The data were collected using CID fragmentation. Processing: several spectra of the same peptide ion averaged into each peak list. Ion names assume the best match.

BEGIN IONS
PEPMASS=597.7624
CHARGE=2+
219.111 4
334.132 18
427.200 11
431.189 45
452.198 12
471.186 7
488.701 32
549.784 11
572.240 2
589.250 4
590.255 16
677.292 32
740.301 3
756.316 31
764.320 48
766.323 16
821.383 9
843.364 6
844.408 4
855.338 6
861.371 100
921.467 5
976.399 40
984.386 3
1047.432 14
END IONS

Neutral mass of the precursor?
Evaluating 2 × (m/z − 1.00728) gives 1193.510 Da.

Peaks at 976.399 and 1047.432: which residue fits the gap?
The match is alanine (A): gap 71.033, residue mass 71.037.

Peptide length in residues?
The peptide is 10 residues long.

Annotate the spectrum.
- 427.200: y(3) +HDR
- 590.255: y(4) +Y
- 677.292: y(5) +S
- 764.320: y(6) +S
- 861.371: y(7) +P
- 976.399: y(8) +D
- 488.701: y(8)^2
- 1047.432: y(9) +A
- 219.111: b(2) +FA
- 334.132: b(3) +D
- 431.189: b(4) +P
- 572.240: y(4)-H2O
- 843.364: y(7)-H2O
- 589.250: precursor-NH3^2

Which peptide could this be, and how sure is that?
FADPSSYHDR (99%)

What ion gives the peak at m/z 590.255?
m/z 590.255 is y(4): the last 4 residues (YHDR), charge 1+.

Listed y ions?
y3, y4, y5, y6, y7, y8 and y9.